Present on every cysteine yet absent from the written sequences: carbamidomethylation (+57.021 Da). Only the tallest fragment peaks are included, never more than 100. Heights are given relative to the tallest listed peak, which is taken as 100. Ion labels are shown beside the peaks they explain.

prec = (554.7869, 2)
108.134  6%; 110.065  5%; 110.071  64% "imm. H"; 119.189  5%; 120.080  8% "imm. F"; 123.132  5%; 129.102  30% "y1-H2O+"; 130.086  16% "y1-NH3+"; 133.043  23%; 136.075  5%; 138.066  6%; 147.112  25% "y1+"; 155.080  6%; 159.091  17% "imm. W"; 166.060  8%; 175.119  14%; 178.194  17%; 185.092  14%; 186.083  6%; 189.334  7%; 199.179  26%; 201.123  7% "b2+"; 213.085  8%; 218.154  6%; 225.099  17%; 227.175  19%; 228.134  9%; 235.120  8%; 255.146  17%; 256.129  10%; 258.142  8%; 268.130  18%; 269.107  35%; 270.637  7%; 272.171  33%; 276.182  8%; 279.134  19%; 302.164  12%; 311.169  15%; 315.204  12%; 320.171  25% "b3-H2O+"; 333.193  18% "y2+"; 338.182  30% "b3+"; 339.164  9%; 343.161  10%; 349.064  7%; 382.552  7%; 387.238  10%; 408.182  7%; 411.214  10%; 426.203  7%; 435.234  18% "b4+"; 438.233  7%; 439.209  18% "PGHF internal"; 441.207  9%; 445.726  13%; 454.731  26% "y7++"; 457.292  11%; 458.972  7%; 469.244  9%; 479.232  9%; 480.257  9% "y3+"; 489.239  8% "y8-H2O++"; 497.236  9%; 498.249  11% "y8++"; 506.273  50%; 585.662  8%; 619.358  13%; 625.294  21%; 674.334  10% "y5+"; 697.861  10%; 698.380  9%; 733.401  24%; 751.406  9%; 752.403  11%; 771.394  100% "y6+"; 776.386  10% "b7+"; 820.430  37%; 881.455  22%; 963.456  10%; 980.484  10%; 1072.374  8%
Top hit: LSHPGHFWK (99%)
Cleavages seen: 7 of 8
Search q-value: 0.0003
Observed mass: 1107.559 Da
Order taken from the database: G5-H6
Likely also present: AGCSNIAYPR (2+), giving 175.119 y1+, 272.171 y2+, 506.273 y4+, 619.358 y5+, 733.401 y6+, 820.430 y7+

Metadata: The sample under study is from Homo sapiens. Recorded for this sample: material: retinal pigment epithelium, organelle-enriched fraction; clinical group: no AMD (Minnesota Grading System stage 1). enzyme=trypsin. The mass spectrometer was Orbitrap Fusion Lumos.